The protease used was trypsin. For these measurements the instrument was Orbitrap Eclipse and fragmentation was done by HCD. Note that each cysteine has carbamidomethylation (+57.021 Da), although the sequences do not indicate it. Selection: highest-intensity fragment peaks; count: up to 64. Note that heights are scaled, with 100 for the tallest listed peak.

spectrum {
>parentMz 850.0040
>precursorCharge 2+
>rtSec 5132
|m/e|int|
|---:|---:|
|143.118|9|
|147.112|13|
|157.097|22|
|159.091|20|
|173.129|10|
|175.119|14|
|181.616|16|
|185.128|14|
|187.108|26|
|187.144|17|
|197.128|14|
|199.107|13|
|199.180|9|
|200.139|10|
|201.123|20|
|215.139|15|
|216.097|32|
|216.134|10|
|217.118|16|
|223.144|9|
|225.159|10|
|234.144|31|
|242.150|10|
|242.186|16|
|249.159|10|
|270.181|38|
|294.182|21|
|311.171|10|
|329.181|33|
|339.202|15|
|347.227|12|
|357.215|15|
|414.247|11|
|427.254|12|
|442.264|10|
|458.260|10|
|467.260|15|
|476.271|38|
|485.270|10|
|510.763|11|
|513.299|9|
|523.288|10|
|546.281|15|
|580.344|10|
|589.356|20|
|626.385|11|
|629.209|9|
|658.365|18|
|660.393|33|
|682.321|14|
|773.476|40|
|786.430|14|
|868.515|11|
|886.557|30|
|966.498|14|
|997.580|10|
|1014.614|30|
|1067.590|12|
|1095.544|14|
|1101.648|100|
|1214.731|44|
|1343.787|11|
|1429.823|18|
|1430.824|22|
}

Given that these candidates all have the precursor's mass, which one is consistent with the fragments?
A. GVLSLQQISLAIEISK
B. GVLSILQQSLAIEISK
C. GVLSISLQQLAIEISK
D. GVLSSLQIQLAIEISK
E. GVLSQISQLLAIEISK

Option E: GVLSQISQLLAIEISK.

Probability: 99%
Marked peaks:
147.112: y1
234.144: y2
347.227: y3
476.271: y4
589.356: y5
660.393: y6
773.476: y7
886.557: y8
1014.614: y9
1101.648: y10
1214.731: y11
1429.823: y13
157.097: b2
270.181: b3
357.215: b4
485.270: b5
216.134: y2-H2O
217.118: y2-NH3
458.260: y4-H2O
997.580: y9-NH3
339.202: b4-H2O
467.260: b5-H2O
580.344: b6-H2O
242.186: a3
173.129: int. LS-CO
185.128: int. LA
201.123: int. LS
216.097: int. SQ
242.150: int. QI
311.171: int. LSQ-H2O
329.181: int. LSQ
427.254: int. LAIE
442.264: int. LSQI
1430.824: y13 isotope